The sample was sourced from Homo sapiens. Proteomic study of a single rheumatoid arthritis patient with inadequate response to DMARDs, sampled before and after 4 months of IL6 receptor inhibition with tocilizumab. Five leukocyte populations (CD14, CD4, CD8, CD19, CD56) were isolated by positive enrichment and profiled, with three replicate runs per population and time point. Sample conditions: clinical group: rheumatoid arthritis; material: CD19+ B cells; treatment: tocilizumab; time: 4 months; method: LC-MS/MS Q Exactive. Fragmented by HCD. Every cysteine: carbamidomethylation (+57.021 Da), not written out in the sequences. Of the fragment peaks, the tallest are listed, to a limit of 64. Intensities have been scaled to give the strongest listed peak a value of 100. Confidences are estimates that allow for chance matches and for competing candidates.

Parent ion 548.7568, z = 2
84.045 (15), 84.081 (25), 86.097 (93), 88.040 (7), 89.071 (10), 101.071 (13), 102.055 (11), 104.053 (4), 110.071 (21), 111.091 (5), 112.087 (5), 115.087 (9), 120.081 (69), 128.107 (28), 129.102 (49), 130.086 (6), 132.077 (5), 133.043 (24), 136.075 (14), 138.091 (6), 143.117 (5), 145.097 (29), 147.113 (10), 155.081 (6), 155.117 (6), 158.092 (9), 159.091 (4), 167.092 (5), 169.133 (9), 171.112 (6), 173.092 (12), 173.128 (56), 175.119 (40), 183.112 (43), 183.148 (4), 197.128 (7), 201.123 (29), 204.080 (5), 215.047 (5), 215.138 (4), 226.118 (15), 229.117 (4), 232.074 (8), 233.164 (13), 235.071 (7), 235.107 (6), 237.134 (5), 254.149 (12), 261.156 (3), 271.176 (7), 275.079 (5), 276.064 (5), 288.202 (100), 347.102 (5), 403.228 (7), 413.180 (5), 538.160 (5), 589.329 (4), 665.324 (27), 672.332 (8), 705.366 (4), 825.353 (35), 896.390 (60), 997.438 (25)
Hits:
  VTACDFDLR (very high, 99%)
PTMs: only the fixed ones
Elemental formula: C46H73N13O16S
Mass error: -2.6 ppm
Matched intensity: 67%
Cleavages seen: 7 of 8
Neutral mass: 1095.499 Da
Assignments:
- imm. L/I, 86.097
- imm. D, 88.040
- imm. R-NH3, 112.087
- imm. F, 120.081
- imm. C(cam), 133.043
- TA-CO internal, 145.097
- TA-H2O internal, 155.081
- y1-NH3, 158.092
- TA internal, 173.092
- a2, 173.128
- y1, 175.119
- b2-H2O, 183.112
- b2, 201.123
- AC-CO internal, 204.080
- DL internal, 229.117
- AC internal, 232.074
- b3-H2O, 254.149
- y2-NH3, 271.176
- CD internal, 276.064
- y2, 288.202
- ACD internal, 347.102
- y3, 403.228
- y6²⁺, 413.180
- CDFD internal, 538.160
- y5, 665.324
- y6, 825.353
- y7, 896.390
- y8, 997.438